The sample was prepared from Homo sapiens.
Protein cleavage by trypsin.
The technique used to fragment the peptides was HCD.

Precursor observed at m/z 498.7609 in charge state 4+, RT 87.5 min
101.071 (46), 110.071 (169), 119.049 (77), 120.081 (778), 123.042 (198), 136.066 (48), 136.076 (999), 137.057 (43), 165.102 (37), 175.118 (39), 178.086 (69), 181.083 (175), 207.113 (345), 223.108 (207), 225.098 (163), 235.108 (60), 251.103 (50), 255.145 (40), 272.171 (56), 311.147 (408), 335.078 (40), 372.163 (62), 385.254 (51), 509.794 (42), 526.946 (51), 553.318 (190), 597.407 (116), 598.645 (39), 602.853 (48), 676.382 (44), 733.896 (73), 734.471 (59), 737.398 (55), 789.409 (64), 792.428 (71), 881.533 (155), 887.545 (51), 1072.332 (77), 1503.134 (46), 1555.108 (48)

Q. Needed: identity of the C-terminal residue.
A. That is arginine (R).

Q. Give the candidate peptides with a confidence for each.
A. YSFQDFVSHFHVLLPR 99%

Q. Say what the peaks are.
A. 136.076: imm Y; 120.081: imm F; 207.113: int(SF-CO); 223.108: a2; 553.318: y9 2+; 110.071: imm H; 225.098: int(SH); 881.533: y7; 597.407: y5; 733.896: y12 2+; 789.409: y13-NH3 2+; 372.163: int(SHF); 235.108: int(SF); 734.471: y6; 272.171: y2; 385.254: y3; 251.103: b2; 602.853: y10 2+; 101.071: imm Q; 676.382: y11 2+; 509.794: y8 2+; 255.145: y2-NH3; 175.118: y1

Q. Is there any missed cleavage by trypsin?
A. Missed sites: 0.

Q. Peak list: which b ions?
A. b2.

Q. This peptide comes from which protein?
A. Unconventional myosin-IXa (MYO9A, B2RTY4), residues 956 to 971.

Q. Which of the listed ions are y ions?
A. y1, y2, y3, y5, y6, y7, y8, y9, y10, y11 and y12.